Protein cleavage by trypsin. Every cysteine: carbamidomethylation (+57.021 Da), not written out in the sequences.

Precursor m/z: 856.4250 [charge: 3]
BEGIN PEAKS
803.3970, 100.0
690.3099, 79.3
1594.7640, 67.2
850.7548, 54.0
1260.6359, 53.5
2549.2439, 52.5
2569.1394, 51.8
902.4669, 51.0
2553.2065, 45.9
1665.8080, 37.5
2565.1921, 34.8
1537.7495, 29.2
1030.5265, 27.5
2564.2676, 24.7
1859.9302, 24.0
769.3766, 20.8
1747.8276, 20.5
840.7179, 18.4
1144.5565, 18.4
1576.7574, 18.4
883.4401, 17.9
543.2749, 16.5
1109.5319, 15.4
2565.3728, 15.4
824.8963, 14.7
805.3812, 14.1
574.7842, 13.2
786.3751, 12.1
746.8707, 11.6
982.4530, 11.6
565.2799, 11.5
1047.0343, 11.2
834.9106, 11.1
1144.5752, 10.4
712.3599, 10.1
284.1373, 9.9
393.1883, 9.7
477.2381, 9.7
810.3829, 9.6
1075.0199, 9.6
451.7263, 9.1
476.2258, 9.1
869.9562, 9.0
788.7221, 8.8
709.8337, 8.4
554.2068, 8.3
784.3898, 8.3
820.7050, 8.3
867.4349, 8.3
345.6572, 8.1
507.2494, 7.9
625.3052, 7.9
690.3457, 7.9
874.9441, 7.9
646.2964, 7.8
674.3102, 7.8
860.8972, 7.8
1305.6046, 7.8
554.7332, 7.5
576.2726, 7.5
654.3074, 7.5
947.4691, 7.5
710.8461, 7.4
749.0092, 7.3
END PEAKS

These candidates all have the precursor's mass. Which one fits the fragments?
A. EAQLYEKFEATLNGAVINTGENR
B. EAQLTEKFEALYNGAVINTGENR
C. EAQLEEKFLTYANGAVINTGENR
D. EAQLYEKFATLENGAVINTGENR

Option: B; peptide: EAQLTEKFEALYNGAVINTGENR. b and y ion matches: 13 for A, 16 for B, 13 for C and 13 for D.

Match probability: 0.99
Identified fragments: 345.6572 y6^2+; 507.2494 y10-NH3^2+; 543.2749 b5; 565.2799 b10-H2O^2+; 576.2726 y5; 654.3074 b6-H2O; 690.3099 y6; 712.3599 b12^2+; 769.3766 b13^2+; 786.3751 y7-NH3; 803.3970 y7; 824.8963 b15-NH3^2+; 850.7548 precursor-NH3^3+; 902.4669 y8; 947.4691 b8; 1030.5265 y10; 1047.0343 b19^2+; 1144.5752 y11; 1260.6359 b11; 1537.7495 b13; 1576.7574 b14-H2O; 1594.7640 b14; 1665.8080 b15; 1747.8276 b16-NH3; 1859.9302 b17-H2O